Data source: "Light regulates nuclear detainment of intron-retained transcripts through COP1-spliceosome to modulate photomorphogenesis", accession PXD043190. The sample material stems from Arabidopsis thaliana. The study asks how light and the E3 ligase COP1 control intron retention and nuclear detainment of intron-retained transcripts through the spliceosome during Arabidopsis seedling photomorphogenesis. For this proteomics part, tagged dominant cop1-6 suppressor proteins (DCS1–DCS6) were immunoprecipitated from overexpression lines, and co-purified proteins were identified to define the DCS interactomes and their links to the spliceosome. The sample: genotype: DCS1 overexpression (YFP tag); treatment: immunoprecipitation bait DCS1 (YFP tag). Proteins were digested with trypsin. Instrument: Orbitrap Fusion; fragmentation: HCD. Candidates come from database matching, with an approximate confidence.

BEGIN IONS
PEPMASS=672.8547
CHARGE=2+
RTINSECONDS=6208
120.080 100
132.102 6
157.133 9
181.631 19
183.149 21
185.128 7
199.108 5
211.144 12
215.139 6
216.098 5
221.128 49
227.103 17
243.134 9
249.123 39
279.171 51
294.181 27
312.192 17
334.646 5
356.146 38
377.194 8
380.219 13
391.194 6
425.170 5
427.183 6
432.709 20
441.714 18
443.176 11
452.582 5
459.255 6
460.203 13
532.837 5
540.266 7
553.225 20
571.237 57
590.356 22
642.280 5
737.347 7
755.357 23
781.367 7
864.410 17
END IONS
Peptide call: LAPEESQPITFL, probability 0.99
Modifications: none
Molecular formula: C62H97N13O20
Theoretical neutral mass: 1343.6973 Da
Share of listed intensity explained: 56%
Bonds covered: 6 of 11
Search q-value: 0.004
Neutral mass: 1343.695 Da
What each peak is:
immonium F: 120.080
y1: 132.102
a2: 157.133
b2: 185.128
y2: 279.171
int. PIT-H2O: 294.181
int. PIT: 312.192
int. PEE: 356.146
y3: 380.219
int. APEE: 427.183
int. PEES: 443.176
b5: 540.266
int. PEESQ: 571.237
y5: 590.356
b7-H2O: 737.347
b7: 755.357